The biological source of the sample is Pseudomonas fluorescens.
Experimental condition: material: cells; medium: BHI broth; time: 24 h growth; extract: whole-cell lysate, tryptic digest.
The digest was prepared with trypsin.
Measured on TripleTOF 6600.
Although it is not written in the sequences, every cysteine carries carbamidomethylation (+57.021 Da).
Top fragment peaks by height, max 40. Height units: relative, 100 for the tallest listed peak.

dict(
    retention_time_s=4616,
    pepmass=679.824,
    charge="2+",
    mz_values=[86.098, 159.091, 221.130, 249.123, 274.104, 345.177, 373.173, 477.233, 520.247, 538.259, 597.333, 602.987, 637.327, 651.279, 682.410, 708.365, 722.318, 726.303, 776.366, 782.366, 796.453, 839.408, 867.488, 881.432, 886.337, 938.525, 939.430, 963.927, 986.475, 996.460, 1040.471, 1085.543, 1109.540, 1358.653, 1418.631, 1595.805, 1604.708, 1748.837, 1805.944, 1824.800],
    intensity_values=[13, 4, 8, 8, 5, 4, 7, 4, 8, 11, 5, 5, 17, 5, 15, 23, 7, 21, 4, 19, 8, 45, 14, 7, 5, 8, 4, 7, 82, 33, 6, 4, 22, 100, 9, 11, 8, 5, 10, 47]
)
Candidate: ASDVFMAVEAYR (very strong, 99%)
Backbone bonds with an ion: 6 of 11
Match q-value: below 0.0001
Protein's organism: Pseudomonas fluorescens
Precursor neutral mass: 1357.633 Da
Peak annotations: 986.475 is y8, 839.408 is y7, 708.365 is y6, 637.327 is y5, 538.259 is y4, 520.247 is b5, 373.173 is b4, 722.318 is b7, 651.279 is b6, 274.104 is b3, 345.177 is a4, 1085.543 is y9